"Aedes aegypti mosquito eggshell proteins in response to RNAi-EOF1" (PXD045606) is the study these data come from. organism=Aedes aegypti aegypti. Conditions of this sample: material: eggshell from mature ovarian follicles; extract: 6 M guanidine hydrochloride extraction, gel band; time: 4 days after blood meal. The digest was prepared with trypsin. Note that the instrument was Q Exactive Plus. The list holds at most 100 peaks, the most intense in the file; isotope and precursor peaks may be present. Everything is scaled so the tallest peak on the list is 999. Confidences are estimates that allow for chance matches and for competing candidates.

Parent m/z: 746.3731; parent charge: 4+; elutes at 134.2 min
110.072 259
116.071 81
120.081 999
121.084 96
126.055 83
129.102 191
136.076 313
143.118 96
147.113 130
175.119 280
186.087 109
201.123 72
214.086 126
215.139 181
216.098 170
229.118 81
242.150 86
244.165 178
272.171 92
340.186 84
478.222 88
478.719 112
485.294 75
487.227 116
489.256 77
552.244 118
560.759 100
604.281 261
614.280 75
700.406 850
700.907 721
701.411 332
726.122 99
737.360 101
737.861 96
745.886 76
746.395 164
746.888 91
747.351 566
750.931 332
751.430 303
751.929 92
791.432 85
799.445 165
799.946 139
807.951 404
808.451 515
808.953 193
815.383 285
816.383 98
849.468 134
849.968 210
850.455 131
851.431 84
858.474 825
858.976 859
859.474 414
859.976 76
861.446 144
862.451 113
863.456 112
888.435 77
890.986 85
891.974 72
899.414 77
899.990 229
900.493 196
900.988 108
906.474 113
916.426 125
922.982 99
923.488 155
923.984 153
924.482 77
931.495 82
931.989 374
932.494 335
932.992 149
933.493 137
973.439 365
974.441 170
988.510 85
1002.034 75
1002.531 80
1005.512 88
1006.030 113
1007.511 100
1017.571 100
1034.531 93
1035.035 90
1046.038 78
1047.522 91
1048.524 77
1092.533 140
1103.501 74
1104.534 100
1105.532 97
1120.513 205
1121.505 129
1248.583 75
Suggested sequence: GQFRDPNTGFM[Oxidation]TNTPLEIFTITPGRR (90%)
Modified residues: oxidation on M11 | Elemental formula: C131H204N38O40S | Matched intensity: 69% | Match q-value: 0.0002 | Neutral mass: 2981.463 Da | Residues whose order the peaks leave open: G1-Q2, F3-R4, P6-N7, P15-T22, P23-R25
Ion assignments: 120.081 (immonium F) | 121.084 (immonium F 13C) | 175.119 (y1) | 186.087 (b2) | 215.139 (internal TI) | 216.098 (internal NT) | 340.186 (internal PLE) | 478.222 (b9-H2O++) | 478.719 (b9-NH3++) | 485.294 (y4) | 487.227 (b9++) | 489.256 (b4) | 552.244 (b10-NH3++) | 560.759 (b10++) | 604.281 (b5) | 700.406 (y12++) | 700.907 (y12++ 13C) | 701.411 (y12++ 13C2) | 750.931 (y13++) | 751.430 (y13++ 13C) | 751.929 (y13++ 13C2) | 799.445 (y14-NH3++) | 799.946 (y14-NH3++ 13C) | 807.951 (y14++) | 808.451 (y14++ 13C) | 808.953 (y14++ 13C2) | 815.383 (b7) | 816.383 (b7 13C) | 849.468 (y15-H2O++) | 849.968 (y15-NH3++) | 858.474 (y15++) | 858.976 (y15++ 13C) | 859.474 (y15++ 13C2) | 859.976 (y15++ 13C3) | 888.435 (a8) | 899.990 (y16-CH4SO++) | 900.493 (y16-CH4SO++ 13C) | 900.988 (y16-CH4SO++ 13C2) | 916.426 (b8) | 922.982 (y16-H2O++) | 923.488 (y16-NH3++) | 923.984 (y16-NH3++ 13C) | 924.482 (y16-NH3++ 13C2) | 931.989 (y16++) | 932.494 (y16++ 13C) | 932.992 (y16++ 13C2) | 933.493 (y16++ 13C3) | 973.439 (b9) | 974.441 (b9 13C) | 1005.512 (y17++) | 1103.501 (b10-NH3) | 1120.513 (b10)